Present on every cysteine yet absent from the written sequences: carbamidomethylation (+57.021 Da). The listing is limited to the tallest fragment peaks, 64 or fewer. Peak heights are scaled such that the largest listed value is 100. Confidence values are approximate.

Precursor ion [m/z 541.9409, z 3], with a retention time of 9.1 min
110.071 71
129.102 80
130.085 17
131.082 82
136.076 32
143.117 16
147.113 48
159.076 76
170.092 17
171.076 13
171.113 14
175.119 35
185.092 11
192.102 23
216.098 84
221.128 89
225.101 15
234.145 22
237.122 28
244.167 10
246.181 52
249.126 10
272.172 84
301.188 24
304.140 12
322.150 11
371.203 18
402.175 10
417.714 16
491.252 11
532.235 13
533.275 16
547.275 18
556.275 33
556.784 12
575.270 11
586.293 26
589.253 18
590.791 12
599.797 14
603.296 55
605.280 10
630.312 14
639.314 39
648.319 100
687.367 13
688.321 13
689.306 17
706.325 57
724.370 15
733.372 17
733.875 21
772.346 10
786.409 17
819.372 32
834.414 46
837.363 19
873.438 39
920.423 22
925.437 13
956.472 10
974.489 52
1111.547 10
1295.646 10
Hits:
1) SAGLPSHTSSISQHSK: confident
Chemical formula: C67H110N22O25 | Theoretical neutral mass: 1622.8012 Da | Precursor mass error: -0.2 ppm | Cleavages seen: 13 of 15 | Protein match: Alpha-ketoglutarate dehydrogenase component 4 (KGD4, P82908)
Ion assignments: 648.319 [y12++], 216.098 [b3], 131.082 [a2], 129.102 [y1-H2O], 159.076 [b2], 110.071 [immonium H], 974.489 [y9], 147.113 [y1], 873.438 [y8], 639.314 [y12-H2O++], 556.275 [y10++], 586.293 [y5], 234.145 [y2], 733.875 [y14++ iso1], 371.203 [y3], 547.275 [y10-H2O++], 130.085 [y1-NH3], 733.372 [y14++], 786.409 [y7], 143.117 [internal GL-CO], 724.370 [y14-H2O++], 599.797 [y11++], 171.113 [internal GL], 925.437 [b10], 590.791 [y11-H2O++], 304.140 [internal PSH-H2O], 185.092 [internal PS], 322.150 [internal PSH], 1111.547 [y10], 956.472 [y9-H2O]

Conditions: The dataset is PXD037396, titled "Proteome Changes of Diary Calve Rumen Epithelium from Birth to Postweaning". The sample is from Bos taurus. Sample details: strain: Holstein; material: rumen epithelium. Cleavage enzyme: trypsin. Instrument: Q Exactive HF; fragmentation: HCD.